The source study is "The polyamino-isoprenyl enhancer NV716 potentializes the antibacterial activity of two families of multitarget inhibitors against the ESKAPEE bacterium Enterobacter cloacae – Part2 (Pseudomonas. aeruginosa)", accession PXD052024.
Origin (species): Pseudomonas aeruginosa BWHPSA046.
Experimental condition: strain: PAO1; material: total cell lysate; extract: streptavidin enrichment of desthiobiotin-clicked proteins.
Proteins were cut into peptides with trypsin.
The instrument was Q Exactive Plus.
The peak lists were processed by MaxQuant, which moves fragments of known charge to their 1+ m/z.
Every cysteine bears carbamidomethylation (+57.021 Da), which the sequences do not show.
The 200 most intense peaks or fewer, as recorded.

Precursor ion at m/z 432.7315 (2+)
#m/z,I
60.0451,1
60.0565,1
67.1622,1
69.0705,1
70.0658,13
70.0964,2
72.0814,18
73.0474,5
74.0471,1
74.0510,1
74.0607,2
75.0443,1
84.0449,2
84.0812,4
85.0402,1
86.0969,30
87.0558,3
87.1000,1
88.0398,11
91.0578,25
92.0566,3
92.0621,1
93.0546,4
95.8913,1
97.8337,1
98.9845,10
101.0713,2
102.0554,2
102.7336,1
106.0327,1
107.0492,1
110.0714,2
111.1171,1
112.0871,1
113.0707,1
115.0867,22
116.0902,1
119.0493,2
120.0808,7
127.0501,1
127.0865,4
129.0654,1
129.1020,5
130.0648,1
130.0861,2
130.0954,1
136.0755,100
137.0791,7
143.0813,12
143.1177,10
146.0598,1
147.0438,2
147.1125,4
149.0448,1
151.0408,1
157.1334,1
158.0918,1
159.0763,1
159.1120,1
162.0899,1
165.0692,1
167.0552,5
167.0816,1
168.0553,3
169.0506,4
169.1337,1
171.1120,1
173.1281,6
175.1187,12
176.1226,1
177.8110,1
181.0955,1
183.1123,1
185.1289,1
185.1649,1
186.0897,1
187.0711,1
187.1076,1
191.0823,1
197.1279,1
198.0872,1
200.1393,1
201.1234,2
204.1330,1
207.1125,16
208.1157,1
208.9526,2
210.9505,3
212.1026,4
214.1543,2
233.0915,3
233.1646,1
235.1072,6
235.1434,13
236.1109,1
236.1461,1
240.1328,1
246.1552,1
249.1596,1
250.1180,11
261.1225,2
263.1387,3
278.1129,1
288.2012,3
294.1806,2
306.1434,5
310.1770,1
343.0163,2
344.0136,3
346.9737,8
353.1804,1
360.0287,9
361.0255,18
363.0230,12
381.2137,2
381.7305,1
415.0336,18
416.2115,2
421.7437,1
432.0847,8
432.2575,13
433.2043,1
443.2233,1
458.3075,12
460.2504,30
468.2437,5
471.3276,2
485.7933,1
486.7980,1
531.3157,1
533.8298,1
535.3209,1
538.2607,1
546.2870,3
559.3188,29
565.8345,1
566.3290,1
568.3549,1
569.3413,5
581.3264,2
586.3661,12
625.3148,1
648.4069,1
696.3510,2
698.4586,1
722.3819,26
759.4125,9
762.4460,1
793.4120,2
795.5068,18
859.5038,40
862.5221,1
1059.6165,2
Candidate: AAYVDGLR (0.99)
Modified residues: none
Elemental formula: C38H61N11O12
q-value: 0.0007
Neutral mass: 863.448 Da
Annotation:
72.0814 imm V
86.0969 imm L/I
87.1000 imm L/I iso1
88.0398 imm D
112.0871 imm R-NH3
115.0867 a2
116.0902 a2 iso1
136.0755 imm Y
137.0791 imm Y iso1
143.0813 b2
143.1177 GL-CO internal
158.0918 y1-NH3
171.1120 GL internal
175.1187 y1
176.1226 y1 iso1
207.1125 AY-CO internal
208.1157 AY-CO internal iso1
235.1072 AY internal
235.1434 YV-CO internal
236.1109 AY internal iso1
236.1461 YV-CO internal iso1
263.1387 YV internal
288.2012 y2
306.1434 b3
353.1804 y6-NH3++
443.2233 y4-NH3
460.2504 y4
559.3188 y5
722.3819 y6
793.4120 y7